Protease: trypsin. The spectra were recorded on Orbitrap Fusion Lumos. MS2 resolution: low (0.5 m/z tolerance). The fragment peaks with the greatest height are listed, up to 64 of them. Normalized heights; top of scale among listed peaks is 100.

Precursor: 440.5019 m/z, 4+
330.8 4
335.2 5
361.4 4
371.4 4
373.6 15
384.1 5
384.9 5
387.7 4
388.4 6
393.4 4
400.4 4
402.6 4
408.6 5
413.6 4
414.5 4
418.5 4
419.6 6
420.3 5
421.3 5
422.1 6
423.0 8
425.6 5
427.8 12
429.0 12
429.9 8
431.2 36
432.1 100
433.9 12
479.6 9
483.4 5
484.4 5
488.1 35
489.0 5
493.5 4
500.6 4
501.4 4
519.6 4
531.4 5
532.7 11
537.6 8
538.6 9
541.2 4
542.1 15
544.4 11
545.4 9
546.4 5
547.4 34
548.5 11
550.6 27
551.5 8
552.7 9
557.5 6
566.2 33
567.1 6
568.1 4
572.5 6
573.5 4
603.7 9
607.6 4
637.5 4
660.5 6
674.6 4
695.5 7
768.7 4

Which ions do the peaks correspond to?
{"547.4": "y4", "660.5": "y5 +L", "488.1": "y8(2+) +VTN", "566.2": "y10(2+) +GV", "544.4": "y14(3+)", "371.4": "b3 +KKN", "550.6": "b10(2+)", "433.9": "b8-H2O(2+)", "538.6": "b14(3+) or y14-H2O(3+)", "548.5": "y4 isotope"}

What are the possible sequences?
KKNEEGVVTNLFRPK [firm]

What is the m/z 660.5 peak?
m/z: 660.5 | Ion: y5 | Description: the last 5 residues (LFRPK), charge 1+

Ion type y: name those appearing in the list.
y4, y5, y8, y10 and y14.

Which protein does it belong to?
ferredoxin--NADP(+) reductase (SELMODRAFT_25109, D8TAT5), residues 3 to 17.